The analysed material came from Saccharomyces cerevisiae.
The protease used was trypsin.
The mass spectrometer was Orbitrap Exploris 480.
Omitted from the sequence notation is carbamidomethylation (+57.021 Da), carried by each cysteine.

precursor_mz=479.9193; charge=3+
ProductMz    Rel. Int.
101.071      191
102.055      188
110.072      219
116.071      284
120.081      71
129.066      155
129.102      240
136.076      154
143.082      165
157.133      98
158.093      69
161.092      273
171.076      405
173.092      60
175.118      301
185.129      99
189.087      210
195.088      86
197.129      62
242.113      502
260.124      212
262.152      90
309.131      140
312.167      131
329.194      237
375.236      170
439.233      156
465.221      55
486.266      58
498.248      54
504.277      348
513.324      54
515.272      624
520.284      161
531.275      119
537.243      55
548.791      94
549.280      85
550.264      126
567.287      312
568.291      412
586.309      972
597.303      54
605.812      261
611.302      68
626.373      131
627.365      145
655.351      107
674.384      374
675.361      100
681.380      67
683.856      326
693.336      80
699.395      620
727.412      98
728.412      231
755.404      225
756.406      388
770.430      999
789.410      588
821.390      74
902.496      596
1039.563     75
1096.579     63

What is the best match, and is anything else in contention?
AGVNGHLDGIELSR
Posterior probability: 0.99

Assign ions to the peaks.
101.071 [a2], 102.055 [imm. E], 110.072 [imm. H], 129.066 [b2], 158.093 [y1-NH3], 175.118 [y1], 262.152 [y2], 309.131 [internal NGH], 375.236 [y3], 486.266 [y4-H2O], 504.277 [y4], 520.284 [y9^2+], 548.791 [y10^2+], 597.303 [y11-NH3^2+], 605.812 [y11^2+], 655.351 [y12^2+], 674.384 [y6], 683.856 [y13^2+], 789.410 [y7], 821.390 [b9], 902.496 [y8], 1039.563 [y9], 1096.579 [y10]